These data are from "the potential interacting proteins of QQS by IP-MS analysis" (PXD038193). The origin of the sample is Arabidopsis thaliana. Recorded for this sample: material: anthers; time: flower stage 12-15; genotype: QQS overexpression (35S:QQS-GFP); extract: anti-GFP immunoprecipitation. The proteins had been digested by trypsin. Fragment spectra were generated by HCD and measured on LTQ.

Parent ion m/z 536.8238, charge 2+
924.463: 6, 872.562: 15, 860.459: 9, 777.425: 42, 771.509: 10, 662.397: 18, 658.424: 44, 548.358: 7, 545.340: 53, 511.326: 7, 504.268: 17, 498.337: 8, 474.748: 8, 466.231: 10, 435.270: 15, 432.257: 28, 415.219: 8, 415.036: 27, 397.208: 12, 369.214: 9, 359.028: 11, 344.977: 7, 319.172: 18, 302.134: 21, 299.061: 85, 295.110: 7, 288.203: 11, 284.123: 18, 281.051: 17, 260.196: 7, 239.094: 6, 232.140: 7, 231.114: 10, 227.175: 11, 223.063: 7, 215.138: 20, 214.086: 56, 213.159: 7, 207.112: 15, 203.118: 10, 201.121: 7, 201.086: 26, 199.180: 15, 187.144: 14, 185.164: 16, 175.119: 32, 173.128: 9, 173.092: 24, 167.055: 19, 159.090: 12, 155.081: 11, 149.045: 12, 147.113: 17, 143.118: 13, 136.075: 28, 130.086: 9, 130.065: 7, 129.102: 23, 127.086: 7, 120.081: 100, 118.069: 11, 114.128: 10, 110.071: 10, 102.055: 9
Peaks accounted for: 175.119 = y1 +R | 232.140 = y2 +G | 319.172 = y3 +S | 432.257 = y4 +L | 545.340 = y5 +L | 658.424 = y6 +I | 771.509 = y7 +L | 872.562 = y8 +T | 201.086 = b2 +AE | 302.134 = b3 +T | 415.219 = b4 +L | 284.123 = b3-18 | 397.208 = b4-18 | 173.092 = a2 | 102.055 = imm. E
Ranking: {"AETLILLSGR": "99%"}
PTMs: none
Precursor mass error: +3.9 ppm
Intensity explained: 28%
Bond coverage: 8 of 9
Probably mixed in: FM(ox)DNLFLR, charge 2, m/z 536.27; its peaks: 288.203 = y2 | 295.110 = b2 | 435.270 = y3 | 548.358 = y4 | 662.397 = y5 | 777.425 = y6 | 924.463 = y7